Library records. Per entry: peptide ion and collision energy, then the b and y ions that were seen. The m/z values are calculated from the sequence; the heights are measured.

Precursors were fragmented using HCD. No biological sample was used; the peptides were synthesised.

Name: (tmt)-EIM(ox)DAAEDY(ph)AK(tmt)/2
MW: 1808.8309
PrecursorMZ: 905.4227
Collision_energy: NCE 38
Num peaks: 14
359.213 999 b1
376.276 559 y1
447.313 220 y2
472.297 430 b2
619.332 30 b3
690.343 320 y3
734.359 160 b4
805.369 180 y4
876.433 40 b6
934.412 30 y5
1005.476 120 b7
1076.486 220 y7
1120.503 40 b8
1191.513 50 y8

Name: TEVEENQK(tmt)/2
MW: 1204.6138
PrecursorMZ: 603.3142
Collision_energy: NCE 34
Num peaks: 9
231.098 999 b2
330.166 190 b3
376.276 420 y1
459.209 40 b4
504.334 290 y2
618.377 500 y3
747.420 470 y4
876.462 519 y5
975.531 210 y6

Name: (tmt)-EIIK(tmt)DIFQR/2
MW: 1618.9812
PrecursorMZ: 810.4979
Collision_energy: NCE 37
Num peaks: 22
175.119 280 y1
303.178 60 y2
359.213 290 b1
450.246 60 y3
472.297 210 b2
529.337 360 b5^2
563.330 999 y4
574.853 50 y7^2
585.381 120 b3
585.879 80 b6^2
631.395 150 y8^2
659.413 130 b7^2
678.357 110 y5
723.442 170 b8^2
942.639 100 b4
1035.615 120 y6
1057.666 879 b5
1148.699 150 y7
1170.750 80 b6
1261.783 220 y8
1317.818 80 b7
1445.877 350 b8

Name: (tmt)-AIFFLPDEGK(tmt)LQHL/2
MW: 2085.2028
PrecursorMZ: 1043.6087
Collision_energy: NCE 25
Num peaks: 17
269.161 70 y2
301.207 210 b1
414.291 470 b2
561.360 330 b3
708.428 500 b4
788.961 130 b10^2
821.512 999 b5
845.503 130 b11^2
909.532 509 b12^2
924.583 180 y6
978.061 819 b13^2
1033.592 300 b7
1053.625 440 y7
1265.705 849 y9
1378.789 210 y10
1525.858 150 y11
1672.926 130 y12

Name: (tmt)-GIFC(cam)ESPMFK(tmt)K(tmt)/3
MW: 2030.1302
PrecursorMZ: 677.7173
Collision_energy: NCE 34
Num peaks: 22
287.192 220 b1
367.270 120 y2^2
376.276 569 y1
400.276 450 b2
440.805 200 y3^2
506.325 50 y4^2
547.344 230 b3
554.851 999 y5^2
598.367 729 y6^2
662.889 200 y7^2
707.375 170 b4
733.534 100 y2
742.904 280 y8^2
816.438 549 y9^2
828.438 240 b10^2
836.417 390 b5
872.980 120 y10^2
880.602 100 y3
923.449 350 b6
1011.643 60 y4
1108.695 200 y5
1151.543 50 b8

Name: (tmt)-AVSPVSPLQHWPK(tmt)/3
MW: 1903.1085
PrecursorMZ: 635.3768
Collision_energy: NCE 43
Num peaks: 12
301.207 110 b1
376.276 330 y1
400.276 130 b2
473.328 999 y2
487.308 380 b3
584.361 20 b4
659.408 110 y3
683.429 180 b5
770.461 260 b6
796.467 20 y4
980.598 60 b8
1108.656 50 b9

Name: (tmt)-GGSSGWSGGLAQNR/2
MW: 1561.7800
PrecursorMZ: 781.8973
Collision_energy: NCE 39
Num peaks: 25
175.119 999 y1
287.192 380 b1
289.162 260 y2
344.213 310 b2
417.220 150 y3
431.245 400 b3
488.258 270 y4
518.277 360 b4
575.299 719 b5
601.342 90 y5
658.363 110 y6
715.385 300 y7
761.378 490 b6
802.417 310 y8
848.410 270 b7
905.431 190 b8
962.453 929 b9
988.496 110 y9
1045.517 190 y10
1075.537 320 b10
1132.549 130 y11
1146.574 190 b11
1219.581 80 y12
1274.633 60 b12
1276.603 120 y13

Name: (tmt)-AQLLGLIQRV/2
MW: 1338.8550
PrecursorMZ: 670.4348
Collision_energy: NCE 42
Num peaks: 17
118.086 20 y1
274.187 100 y2
301.207 549 b1
402.246 80 y3
429.266 729 b2
542.350 539 b3
611.895 60 b9^2
628.414 40 y5
655.434 300 b4
685.436 150 y6
712.456 999 b5
798.520 200 y7
825.540 519 b6
911.604 120 y8
938.624 120 b7
1039.662 130 y9
1066.682 50 b8

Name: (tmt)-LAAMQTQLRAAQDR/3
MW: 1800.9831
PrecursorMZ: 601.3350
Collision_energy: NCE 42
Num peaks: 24
175.119 999 y1
290.146 50 y2
343.254 190 b1
358.694 10 y6^2
414.291 260 b2
415.236 30 y7^2
418.204 40 y3
479.265 20 y8^2
485.328 549 b3
489.242 80 y4
529.789 10 y9^2
560.279 140 y5
616.369 190 b4
621.863 20 b9^2
657.382 20 b10^2
659.338 10 y11^2
692.900 10 b11^2
694.857 20 y12^2
730.375 60 y13^2
744.428 70 b5
756.930 10 b12^2
814.443 50 b13^2
845.475 20 b6
973.534 20 b7

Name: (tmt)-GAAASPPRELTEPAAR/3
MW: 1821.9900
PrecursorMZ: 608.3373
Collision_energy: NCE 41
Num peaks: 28
175.119 949 y1
207.627 10 y4^2
246.156 110 y2
287.192 140 b1
317.193 30 y3
358.229 230 b2
414.246 999 y4
429.266 480 b3
469.274 50 b8^2
500.303 729 b4
533.796 40 b9^2
570.312 170 y10^2
587.335 829 b5
590.338 50 b10^2
618.838 90 y11^2
640.862 80 b11^2
644.336 150 y6
662.354 10 y12^2
684.388 80 b6
697.873 20 y13^2
705.383 200 b12^2
733.392 10 y14^2
753.909 30 b13^2
757.420 160 y7
789.428 50 b14^2
886.463 160 y8
1394.739 40 y13
1465.776 40 y14

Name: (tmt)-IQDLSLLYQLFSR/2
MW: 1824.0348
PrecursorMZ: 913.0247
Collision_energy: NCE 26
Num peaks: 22
175.119 107 y1
343.254 464 b1
409.219 36 y3
471.313 143 b2
522.303 36 y4
586.340 999 b3
650.362 71 y5
699.424 143 b4
786.456 71 b5
813.425 143 y6
899.540 178 b6
926.509 107 y7
1012.624 250 b7
1039.594 107 y8
1126.625 178 y9
1175.687 107 b8
1239.710 785 y10
1354.737 143 y11
1416.830 71 b10
1482.795 392 y12
1563.898 36 b11
1650.930 36 b12

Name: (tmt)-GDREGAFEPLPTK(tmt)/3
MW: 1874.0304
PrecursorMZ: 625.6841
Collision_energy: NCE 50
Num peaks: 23
279.664 135 b3^2
287.192 90 b1
287.692 56 y3^2
344.185 56 b4^2
372.696 135 b5^2
376.276 876 y1
402.219 449 b2
408.214 157 b6^2
477.323 775 y2
481.748 135 b7^2
546.270 191 b8^2
558.320 67 b3
574.376 999 y3
594.796 180 b9^2
659.366 45 y10^2
687.362 34 b4
687.460 79 y4
744.384 79 b5
784.513 34 y5
815.421 157 b6
962.489 90 b7
1091.532 101 b8
1188.585 11 b9

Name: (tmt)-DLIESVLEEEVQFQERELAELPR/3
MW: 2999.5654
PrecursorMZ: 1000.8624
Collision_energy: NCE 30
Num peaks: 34
175.119 210 y1
272.172 322 y2
345.197 532 b1
385.256 999 y3
458.281 419 b2
492.285 419 y8^2
571.365 451 b3
585.336 97 y5
694.370 177 y11^2
698.420 210 y6
700.408 451 b4
787.440 274 b5
807.934 419 y13^2
827.462 113 y7
872.455 338 y14^2
886.508 435 b6
936.976 290 y15^2
983.563 97 y8
1058.039 274 y17^2
1107.574 97 y18^2
1128.635 290 b8
1151.090 596 y19^2
1152.084 596 b17^2
1208.626 129 b18^2
1215.611 628 y20^2
1244.144 145 b19^2
1257.678 210 b9
1272.153 435 y21^2
1308.666 983 b20^2
1328.695 467 y22^2
1365.208 258 b21^2
1386.720 532 b10
1387.733 161 y11
1485.789 97 b11

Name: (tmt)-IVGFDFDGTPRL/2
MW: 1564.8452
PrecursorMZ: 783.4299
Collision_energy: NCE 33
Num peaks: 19
343.254 649 b1
385.256 120 y3
442.323 300 b2
486.303 20 y4
499.344 70 b3
543.325 999 y5
646.413 60 b4
658.352 20 y6
717.883 110 b11^2
761.440 599 b5
805.420 290 y7
908.508 30 b6
920.447 30 y8
1023.535 350 b7
1067.516 20 y9
1080.556 30 b8
1124.537 100 y10
1181.604 70 b9
1223.605 160 y11